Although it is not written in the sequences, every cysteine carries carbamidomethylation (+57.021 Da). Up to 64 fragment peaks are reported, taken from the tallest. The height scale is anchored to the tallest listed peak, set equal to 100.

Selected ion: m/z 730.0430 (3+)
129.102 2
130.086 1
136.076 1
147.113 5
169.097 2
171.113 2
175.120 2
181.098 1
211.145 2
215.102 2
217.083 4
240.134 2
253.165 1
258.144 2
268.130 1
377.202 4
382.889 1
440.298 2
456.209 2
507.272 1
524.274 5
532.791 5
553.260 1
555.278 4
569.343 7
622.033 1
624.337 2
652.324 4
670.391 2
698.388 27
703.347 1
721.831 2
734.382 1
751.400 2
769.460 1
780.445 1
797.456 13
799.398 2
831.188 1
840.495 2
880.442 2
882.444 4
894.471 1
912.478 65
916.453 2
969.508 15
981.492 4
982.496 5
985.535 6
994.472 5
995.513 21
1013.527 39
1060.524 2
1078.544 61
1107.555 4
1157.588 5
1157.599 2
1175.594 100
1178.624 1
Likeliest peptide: LRVAEEVDTPPTEQVFTEK
Conf.: 99%
PTMs: none
Calculated mass: 2187.1059 Da
Precursor error: +0.6 ppm
Share of listed intensity explained: 86%
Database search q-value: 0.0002
Taxon: Trichoplusia ni
Marked peaks:
y1-H2O+	129.102
y1-NH3+	130.086
y1+	147.113
VA internal	171.113
VD internal	215.102
DT internal	217.083
b2-NH3+	253.165
y2-H2O+	258.144
y3+	377.202
b4+	440.298
PTEQ internal	456.209
b9++	507.272
y4+	524.274
PPTEQ internal	553.260
PTEQV internal	555.278
b5+	569.343
a6+	670.391
b6+	698.388
y6-NH3+	734.382
y6+	751.400
a7+	769.460
b7+	797.456
y7+	880.442
b8-H2O+	894.471
b8+	912.478
y8+	981.492
y8+ 13C	982.496
a9+	985.535
b9-H2O+	995.513
b9+	1013.527
y9-H2O+	1060.524
y9+	1078.544
y10-H2O+	1157.588
y10+	1175.594

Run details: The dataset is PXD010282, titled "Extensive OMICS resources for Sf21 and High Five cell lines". Species in the dataset: Spodoptera frugiperda and Trichoplusia ni. Sample details: strain: High Five; material: cells; extract: tryptic peptides, high pH reversed-phase prefractionated; method: MaxQuant Andromeda peak list, HCD FTMS. Enzyme used for proteolysis: trypsin. Where isotope peaks gave a fragment's charge, it was converted to its singly charged m/z.